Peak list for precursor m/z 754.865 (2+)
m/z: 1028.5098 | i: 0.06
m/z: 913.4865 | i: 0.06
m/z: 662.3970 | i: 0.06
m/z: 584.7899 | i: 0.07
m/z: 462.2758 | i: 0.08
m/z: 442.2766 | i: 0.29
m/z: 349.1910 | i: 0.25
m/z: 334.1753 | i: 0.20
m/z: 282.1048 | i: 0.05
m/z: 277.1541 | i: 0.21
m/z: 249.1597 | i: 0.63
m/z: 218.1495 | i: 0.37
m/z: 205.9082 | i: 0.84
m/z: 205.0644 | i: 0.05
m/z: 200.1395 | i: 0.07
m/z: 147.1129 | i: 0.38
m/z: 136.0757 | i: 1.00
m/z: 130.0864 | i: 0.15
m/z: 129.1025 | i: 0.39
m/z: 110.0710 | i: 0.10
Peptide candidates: {"YLGM(ox)DNHTVIMAK": "secure"}
PTMs: oxidation on M4
Chemical formula: C65H105N17O20S2
Theoretical neutral mass: 1507.7163 Da
Bonds covered: 9 of 12
Observed mass: 1507.715 Da
Residues whose order the peaks leave open: Y1-L2, N6-H7, T8-V9
Assigned peaks:
136.0757	immonium Y
249.1597	a2
129.1025	y1-H2O
147.1129	y1
218.1495	y2
349.1910	y3
277.1541	b2
334.1753	b3
130.0864	y1-NH3
110.0710	immonium H
462.2758	y4
200.1395	y2-H2O
913.4865	y8
1028.5098	y9
662.3970	y6
205.0644	GM(ox) internal

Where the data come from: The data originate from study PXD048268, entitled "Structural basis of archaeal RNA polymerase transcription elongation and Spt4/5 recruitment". Biological source: Pyrococcus furiosus. Enzyme used for proteolysis: trypsin. The measurements were made on Q Exactive HF.